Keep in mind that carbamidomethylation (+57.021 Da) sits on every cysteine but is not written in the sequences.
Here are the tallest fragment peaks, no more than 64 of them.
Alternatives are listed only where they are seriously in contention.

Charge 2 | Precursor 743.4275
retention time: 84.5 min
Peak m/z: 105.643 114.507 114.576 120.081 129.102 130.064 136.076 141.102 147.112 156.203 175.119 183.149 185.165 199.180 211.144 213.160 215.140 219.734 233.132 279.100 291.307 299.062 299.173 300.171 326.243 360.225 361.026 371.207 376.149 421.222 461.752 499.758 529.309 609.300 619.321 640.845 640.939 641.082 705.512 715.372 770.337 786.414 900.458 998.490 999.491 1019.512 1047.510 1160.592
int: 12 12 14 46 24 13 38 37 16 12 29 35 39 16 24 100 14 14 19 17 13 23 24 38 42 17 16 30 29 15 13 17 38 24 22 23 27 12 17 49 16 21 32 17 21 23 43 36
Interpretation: VLIIFNAPSLQDR, secure, 99%
Molecular formula: C68H112N18O19
Matched intensity: 35%
Protein's organism: Mus musculus
Neutral mass: 1484.840 Da
Order taken from the database: V1-L2, P8-D12
Explained peaks: 120.081 -> immonium F; 175.119 -> y1; 185.165 -> a2; 213.160 -> b2; 326.243 -> b3; 715.372 -> y6; 786.414 -> y7; 900.458 -> y8; 1047.510 -> y9; 1160.592 -> y10

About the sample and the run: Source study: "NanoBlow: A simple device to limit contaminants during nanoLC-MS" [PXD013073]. The origin of the sample is Mus musculus. Digestion of the proteins employed trypsin. Mass spectrometer: Q Exactive. Fragmentation method: HCD.